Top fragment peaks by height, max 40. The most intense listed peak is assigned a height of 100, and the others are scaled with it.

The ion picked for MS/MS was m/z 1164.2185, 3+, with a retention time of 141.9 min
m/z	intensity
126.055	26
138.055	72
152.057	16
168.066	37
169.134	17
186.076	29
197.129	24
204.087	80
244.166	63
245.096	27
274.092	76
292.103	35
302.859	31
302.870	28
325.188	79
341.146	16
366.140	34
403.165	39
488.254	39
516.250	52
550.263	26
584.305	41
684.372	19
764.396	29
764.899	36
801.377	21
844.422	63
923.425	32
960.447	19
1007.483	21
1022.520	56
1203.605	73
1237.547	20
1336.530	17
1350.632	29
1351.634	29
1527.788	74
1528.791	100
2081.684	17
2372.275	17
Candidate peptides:
* (-17.03)-QQLQS(+79.97)PFEGQEIPM(+15.99)TGIPVQPVYPYPQDPK (confidence 90%)
Modifications: cyclisation to pyroglutamate on the N-terminus, phosphorylation on S5 and oxidation on M14; Formula: C156H233N36O51PS; Backbone bonds with an ion: 6 of 29; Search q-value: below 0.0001; Organism: Homo sapiens; Neutral mass: 3489.634 Da; Residues the ladder does not order: Q1-I17, P18-Q20, P21-V22, P24-Y25, P26-D28, P29-K30
Assigned peaks:
y2: 244.166
y5: 584.305
y7: 844.422
y8: 1007.483
y10: 1203.605
y13: 1527.788
y13++: 764.396
b5-H3PO4: 550.263
b8-H3PO4: 923.425
b11-H3PO4: 1237.547
b12-H3PO4: 1350.632
a3: 325.188
PQD internal: 341.146
PM(+15.99)TG internal: 403.165
QPVY internal: 488.254
PM(+15.99)TGI internal: 516.250
PVQPVY internal: 684.372
y13++ isotope: 764.899
b12-H3PO4 isotope: 1351.634
y13 isotope: 1528.791

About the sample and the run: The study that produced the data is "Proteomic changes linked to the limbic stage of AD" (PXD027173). The sample originates from Homo sapiens. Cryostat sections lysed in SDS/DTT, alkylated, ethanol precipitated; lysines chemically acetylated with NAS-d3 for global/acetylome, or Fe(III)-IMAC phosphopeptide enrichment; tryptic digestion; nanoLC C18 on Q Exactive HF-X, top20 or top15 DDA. Recorded for this sample: material: brain tissue, entorhinal cortex; clinical group: Alzheimer's disease (Braak stage III-IV); extract: Fe(III)-IMAC phosphopeptide enrichment. The peptides come from proteins digested with trypsin. Fragmentation by HCD.